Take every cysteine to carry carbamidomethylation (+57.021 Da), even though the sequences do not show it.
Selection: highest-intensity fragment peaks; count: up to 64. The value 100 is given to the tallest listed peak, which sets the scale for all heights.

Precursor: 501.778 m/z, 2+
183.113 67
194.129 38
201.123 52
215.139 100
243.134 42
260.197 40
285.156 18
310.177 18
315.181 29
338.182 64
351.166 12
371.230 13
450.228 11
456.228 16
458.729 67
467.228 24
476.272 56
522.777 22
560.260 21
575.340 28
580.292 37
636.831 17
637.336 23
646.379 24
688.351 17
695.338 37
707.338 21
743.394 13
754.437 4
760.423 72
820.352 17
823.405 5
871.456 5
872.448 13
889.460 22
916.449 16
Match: IENAVSELK
Est. probability: 50%
Other possibilities: LENAVSELK (confidence 50%)
The I/L forms fit the peaks equally well.
Observed mass: 1001.541 Da
Ion assignments (first sequence):
y2 260.197
y4 476.272
y5 575.340
y6 646.379
y7 760.423
y8 889.460
b2 243.134
y3-H2O 371.230
y6-NH3(2+) 315.181
y7-NH3 743.394
y8-H2O 871.456
a2 215.139
int(NAV) 285.156

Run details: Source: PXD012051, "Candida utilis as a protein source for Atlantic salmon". Sample origin: Salmo salar. The digestion used trypsin. Measured on Q Exactive.